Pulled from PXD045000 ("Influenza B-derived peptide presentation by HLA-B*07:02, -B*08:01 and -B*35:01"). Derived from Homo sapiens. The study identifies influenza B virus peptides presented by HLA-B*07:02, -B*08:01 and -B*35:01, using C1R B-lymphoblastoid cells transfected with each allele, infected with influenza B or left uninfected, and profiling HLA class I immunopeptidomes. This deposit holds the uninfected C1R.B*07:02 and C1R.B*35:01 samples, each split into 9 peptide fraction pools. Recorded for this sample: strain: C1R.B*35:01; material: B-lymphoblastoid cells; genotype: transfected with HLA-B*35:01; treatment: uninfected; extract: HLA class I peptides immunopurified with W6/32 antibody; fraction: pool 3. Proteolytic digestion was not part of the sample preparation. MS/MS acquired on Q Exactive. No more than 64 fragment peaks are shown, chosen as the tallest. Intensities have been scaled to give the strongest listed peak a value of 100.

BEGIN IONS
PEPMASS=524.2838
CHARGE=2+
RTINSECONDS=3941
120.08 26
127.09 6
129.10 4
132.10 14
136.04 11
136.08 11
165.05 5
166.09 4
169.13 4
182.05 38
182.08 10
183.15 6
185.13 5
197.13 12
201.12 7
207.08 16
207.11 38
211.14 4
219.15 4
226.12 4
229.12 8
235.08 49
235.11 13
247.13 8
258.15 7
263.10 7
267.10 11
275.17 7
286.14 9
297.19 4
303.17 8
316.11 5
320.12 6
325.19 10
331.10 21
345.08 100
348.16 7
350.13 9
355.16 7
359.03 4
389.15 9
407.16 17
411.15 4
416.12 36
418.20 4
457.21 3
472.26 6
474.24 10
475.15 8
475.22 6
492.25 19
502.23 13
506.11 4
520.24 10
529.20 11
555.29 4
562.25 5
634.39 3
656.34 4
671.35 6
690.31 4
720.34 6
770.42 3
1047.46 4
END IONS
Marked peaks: Imm-F (120.08), a2 (169.13), b2 (197.13), y2 (267.10), b7 (634.39), y7-H2O (720.34)
Peptide candidates:
#1 VPIPAGVFTM[Oxidation] (prob. 50%)
Precursor neutral mass: 1046.553 Da